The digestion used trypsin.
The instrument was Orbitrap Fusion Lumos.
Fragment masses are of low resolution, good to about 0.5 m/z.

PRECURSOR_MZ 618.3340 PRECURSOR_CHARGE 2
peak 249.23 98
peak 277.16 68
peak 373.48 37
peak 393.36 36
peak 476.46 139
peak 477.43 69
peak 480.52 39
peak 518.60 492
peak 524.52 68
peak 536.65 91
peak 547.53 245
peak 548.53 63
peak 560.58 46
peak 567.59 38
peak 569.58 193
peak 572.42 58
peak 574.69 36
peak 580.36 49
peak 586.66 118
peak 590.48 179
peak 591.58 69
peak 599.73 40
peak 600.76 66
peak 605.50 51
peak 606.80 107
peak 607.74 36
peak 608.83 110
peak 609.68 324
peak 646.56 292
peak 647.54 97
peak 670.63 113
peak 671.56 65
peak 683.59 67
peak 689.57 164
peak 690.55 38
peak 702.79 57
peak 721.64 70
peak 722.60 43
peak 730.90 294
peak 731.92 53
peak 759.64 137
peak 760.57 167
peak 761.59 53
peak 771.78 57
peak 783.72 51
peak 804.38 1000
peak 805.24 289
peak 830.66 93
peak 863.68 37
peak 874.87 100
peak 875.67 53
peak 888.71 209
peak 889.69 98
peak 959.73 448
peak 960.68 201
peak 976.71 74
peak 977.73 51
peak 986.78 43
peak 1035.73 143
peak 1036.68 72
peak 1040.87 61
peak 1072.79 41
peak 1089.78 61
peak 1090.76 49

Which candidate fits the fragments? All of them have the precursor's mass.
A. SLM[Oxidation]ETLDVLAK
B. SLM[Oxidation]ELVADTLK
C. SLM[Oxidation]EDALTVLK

(B)
Per candidate, the matched b and y ions number 7 for A, 15 for B and 8 for C.

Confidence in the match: 99%
Assigned peaks: y4 = 476.46, y9^2+ = 518.60, y5 = 547.53, y5 isotope = 548.53, b5-H2O = 572.42, b5 = 590.48, b5 isotope = 591.58, precursor-H2O^2+ = 609.68, y6 = 646.56, y6 isotope = 647.54, b6 = 689.57, b6 isotope = 690.55, y7 = 759.64, b7 = 760.57, b7 isotope = 761.59, y8 = 888.71, y8 isotope = 889.69, b9 = 976.71, b9 isotope = 977.73, y9 = 1035.73, y9 isotope = 1036.68, b10 = 1089.78, b10 isotope = 1090.76